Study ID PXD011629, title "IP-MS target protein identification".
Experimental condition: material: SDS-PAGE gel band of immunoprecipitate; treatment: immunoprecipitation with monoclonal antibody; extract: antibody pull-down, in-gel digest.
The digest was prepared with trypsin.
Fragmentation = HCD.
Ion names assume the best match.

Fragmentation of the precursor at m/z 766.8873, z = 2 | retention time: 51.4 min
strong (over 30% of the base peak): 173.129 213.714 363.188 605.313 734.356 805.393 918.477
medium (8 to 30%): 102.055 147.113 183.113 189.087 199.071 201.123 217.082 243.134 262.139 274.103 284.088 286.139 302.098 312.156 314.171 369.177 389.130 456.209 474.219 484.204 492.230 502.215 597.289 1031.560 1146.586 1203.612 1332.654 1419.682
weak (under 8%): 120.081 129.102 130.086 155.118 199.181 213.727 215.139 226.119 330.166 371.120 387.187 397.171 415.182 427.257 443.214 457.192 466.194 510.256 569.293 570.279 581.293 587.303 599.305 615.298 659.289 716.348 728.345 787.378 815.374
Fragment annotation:
* 102.055 = Imm-E
* 129.102 = y(1)-18
* 130.086 = y(1)-17
* 147.113 = y(1)
* 173.129 = a(2)
* 183.113 = b(2)-18
* 189.087 = internal-SE-28
* 199.071 = internal-SE-18
* 201.123 = b(2)
* 215.139 = internal-EI-28
* 217.082 = internal-SE
* 243.134 = internal-EI
* 262.139 = y(2)
* 274.103 = internal-SEG
* 284.088 = internal-EGD-18
* 286.139 = internal-GDL
* 302.098 = internal-EGD
* 312.156 = b(3)-18
* 314.171 = internal-LAE
* 330.166 = b(3)
* 363.188 = y(3)
* 369.177 = b(4)-18
* 387.187 = b(4)
* 389.130 = internal-SEGD
* 415.182 = internal-EGDL
* 427.257 = internal-LLAE
* 443.214 = internal-AEIE
* 474.219 = y(4)-18
* 484.204 = b(5)-18
* 492.230 = y(4)
* 502.215 = b(5)
* 587.303 = y(5)-18
* 597.289 = b(6)-18
* 605.313 = y(5)
* 615.298 = b(6)
* 716.348 = y(6)-18
* 734.356 = y(6)
* 787.378 = y(7)-18
* 805.393 = y(7)
* 918.477 = y(8)
* 1031.560 = y(9)
* 1146.586 = y(10)
* 1203.612 = y(11)
* 1332.654 = y(12)
* 1419.682 = y(13)
Peptide: LSEGDLLAEIETDK (high)
Precursor error: -1.1 ppm
Matched intensity: 85%
Bond coverage: 13 of 13
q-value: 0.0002
Neutral mass: 1531.760 Da
Order not shown by the fragments: none